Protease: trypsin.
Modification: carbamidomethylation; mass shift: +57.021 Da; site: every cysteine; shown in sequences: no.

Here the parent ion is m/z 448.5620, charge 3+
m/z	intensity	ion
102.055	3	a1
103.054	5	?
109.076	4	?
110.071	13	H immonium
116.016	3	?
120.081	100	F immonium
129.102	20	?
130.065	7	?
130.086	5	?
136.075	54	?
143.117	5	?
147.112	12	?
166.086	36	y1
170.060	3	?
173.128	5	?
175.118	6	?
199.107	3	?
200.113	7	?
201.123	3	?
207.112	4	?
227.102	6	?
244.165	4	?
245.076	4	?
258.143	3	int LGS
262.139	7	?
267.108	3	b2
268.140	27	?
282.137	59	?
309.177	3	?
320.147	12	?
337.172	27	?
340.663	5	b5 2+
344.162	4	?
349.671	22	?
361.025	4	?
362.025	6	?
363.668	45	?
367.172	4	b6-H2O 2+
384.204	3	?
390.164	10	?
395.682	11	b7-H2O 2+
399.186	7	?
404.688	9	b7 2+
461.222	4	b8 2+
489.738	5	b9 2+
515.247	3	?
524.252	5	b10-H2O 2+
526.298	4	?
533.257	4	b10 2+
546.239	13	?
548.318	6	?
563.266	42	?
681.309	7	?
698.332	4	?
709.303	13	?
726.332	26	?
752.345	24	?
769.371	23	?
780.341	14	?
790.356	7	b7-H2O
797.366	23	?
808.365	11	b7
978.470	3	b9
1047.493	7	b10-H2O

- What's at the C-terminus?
  Residue: phenylalanine (F).

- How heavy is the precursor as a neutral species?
  The calculation (m/z − 1.00728) × 3 returns 1342.664 Da.

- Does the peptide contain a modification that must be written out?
  No, there is none to report.

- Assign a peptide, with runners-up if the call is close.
  * EHRQEAGLGSLF (high, 99%)

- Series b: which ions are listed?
  b2, b5, b7, b8, b9 and b10.

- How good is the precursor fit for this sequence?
  Error in ppm: +0.9 (calculated m/z 448.5616).

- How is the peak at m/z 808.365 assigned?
  The ion at m/z 808.365 is b7, corresponding to the first 7 residues (EHRQEAG), charge 1+.